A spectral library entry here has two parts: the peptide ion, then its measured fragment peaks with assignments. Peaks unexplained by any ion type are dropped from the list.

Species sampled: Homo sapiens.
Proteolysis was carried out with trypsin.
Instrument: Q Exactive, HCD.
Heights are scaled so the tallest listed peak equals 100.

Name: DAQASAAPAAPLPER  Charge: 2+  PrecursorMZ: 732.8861
(101.072,44) <immonium Q>
(175.121,16) <y1>
(187.073,13) <b2>
(315.127,22) <b3>
(386.171,15) <b4>
(401.218,10) <y3>
(455.193,9) <b5-H2O>
(526.228,14) <b6-H2O>
(611.362,16) <y5>
(850.488,100) <y8>
(921.524,33) <y9>
(992.560,19) <y10>
(1079.602,26) <y11>
(1150.639,16) <y12>
Confidence: confident, 99%

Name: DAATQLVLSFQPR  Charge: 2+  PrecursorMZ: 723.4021
(101.072,7) <immonium Q>
(120.083,16) <immonium F>
(159.079,10) <a2>
(173.094,8) <int(AT)>
(175.121,18) <y1>
(187.074,41) <b2>
(201.126,6) <int(LS)>
(230.117,21) <a3>
(255.148,11) <y2-NH3>
(258.111,29) <b3>
(272.175,32) <y2>
(283.143,7) <int(ATQ-H2O)>
(301.154,6) <int(ATQ)>
(341.146,17) <b4-H2O>
(343.200,11) <int(TQL)>
(359.161,16) <b4>
(400.234,15) <y3>
(469.209,14) <b5-H2O>
(487.221,8) <b5>
(547.303,24) <y4>
(582.294,14) <b6-H2O>
(600.303,20) <b6>
(634.337,66) <y5>
(699.375,9) <b7>
(747.425,100) <y6>
(846.495,98) <y7>
(959.584,72) <y8>
(1087.651,31) <y9>
Confidence: confident, 99%

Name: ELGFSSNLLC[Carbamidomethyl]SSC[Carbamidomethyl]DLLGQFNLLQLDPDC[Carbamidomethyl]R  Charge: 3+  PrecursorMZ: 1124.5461
(262.122,5) <int(FN)>
(335.153,40) <y2>
(375.206,4) <int(FNL)>
(516.254,6) <b5-H2O>
(547.235,100) <y4>
(662.263,34) <y5>
(775.350,26) <y6>
(830.416,14) <b8-H2O>
(831.408,10) <b8-NH3>
(848.426,11) <b8>
(885.408,4) <y7-H2O>
(886.392,8) <y7-NH3>
(903.411,38) <y7>
(943.502,6) <b9-H2O>
(944.490,7) <b9-NH3>
(961.510,11) <b9>
(1016.495,35) <y8>
(1104.526,4) <b10-NH3>
(1129.582,12) <y9>
(1243.629,19) <y10>
(1390.711,15) <y11>
Confidence: confident, 99%